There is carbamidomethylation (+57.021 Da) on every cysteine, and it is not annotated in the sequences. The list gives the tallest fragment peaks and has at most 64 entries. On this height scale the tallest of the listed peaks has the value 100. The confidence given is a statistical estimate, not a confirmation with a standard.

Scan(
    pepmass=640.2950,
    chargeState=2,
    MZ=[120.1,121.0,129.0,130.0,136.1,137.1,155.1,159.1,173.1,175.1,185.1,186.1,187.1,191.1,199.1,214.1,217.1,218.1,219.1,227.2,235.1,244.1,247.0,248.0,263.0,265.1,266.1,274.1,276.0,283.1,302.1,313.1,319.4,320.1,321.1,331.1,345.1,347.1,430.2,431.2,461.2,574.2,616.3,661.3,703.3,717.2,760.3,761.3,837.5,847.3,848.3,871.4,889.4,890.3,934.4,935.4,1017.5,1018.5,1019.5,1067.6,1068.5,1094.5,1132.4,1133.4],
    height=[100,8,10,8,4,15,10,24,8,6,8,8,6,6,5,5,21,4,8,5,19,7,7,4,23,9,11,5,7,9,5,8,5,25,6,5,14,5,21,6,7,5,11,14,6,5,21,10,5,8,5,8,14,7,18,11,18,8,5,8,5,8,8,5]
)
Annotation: y1 at 155.1, y2 at 283.1, y3 at 430.2, y4 at 616.3, y5 at 703.3, y6 at 760.3, y7 at 889.4, y9 at 1017.5, y10 at 1132.4, b2 at 263.0, b3 at 320.1, y1-H2O at 137.1, y2-H2O at 265.1, y2-NH3 at 266.1, y7-H2O at 871.4, b3-H2O at 302.1, a2 at 235.1, Imm-W at 159.1, y3 isotope at 431.2, y6 isotope at 761.3, y7 isotope at 890.3, y9 isotope at 1018.5, y10 isotope at 1133.4
Sequence: FDGAEGSWFQK[Label:13C(6)15N(2)] (confidence 99%)
Elemental formula: C53[13C]6H78N12[15N]2O18
Calculated monoisotopic mass: 1278.5761 Da
Error: -0.5 ppm
Bonds covered: 10 of 10
From protein: Rho guanine nucleotide exchange factor 1 (ARHGEF1, Q92888)
Location: 500-510
Species: Homo sapiens
Residues the ladder does not order: none

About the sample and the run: Sampled organism(s): Homo sapiens. Instrument = Orbitrap Fusion. MS2 resolution: low (0.5 m/z tolerance).